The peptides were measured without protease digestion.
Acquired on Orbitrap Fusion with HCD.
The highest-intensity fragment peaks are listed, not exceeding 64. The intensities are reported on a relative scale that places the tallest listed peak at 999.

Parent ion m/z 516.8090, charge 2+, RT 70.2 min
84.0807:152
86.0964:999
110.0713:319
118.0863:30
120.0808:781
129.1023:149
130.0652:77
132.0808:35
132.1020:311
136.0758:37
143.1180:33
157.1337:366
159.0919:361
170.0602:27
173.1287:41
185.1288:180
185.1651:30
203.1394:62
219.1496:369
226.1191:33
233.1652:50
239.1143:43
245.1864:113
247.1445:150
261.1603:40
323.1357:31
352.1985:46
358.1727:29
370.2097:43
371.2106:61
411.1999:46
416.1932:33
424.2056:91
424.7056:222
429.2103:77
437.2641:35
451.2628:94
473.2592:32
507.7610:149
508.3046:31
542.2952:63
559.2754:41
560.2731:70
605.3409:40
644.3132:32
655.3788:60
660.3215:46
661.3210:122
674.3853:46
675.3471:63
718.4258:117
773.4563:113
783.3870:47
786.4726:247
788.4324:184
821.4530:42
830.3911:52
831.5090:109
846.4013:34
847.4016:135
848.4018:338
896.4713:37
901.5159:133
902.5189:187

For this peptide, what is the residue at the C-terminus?
Leucine or isoleucine (L/I).

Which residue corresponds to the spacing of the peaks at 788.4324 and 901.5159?
They sit 113.0835 apart, and that matches leucine or isoleucine (L/I) (residue mass 113.0841).

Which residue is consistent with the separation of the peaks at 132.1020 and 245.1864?
The gap is 113.0844, which matches leucine or isoleucine (L/I), residue mass 113.0841.

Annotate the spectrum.
y1 +L = 132.1020; y2 +L = 245.1864; y7 = 786.4726; b2 +FV = 247.1445; b6 = 675.3471; b7 +L = 788.4324; b8 +L = 901.5159; b8^2 = 451.2628; a2 = 219.1496; AL-CO internal = 157.1337; AL internal = 185.1288; DNK internal = 358.1727; DNKA internal = 429.2103; imm. K-NH3 = 84.0807; imm. L/I = 86.0964; imm. F = 120.0808

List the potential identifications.
FVDNKALLL [90%]

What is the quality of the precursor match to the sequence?
Calc. m/z 516.8080, error +1.9 ppm.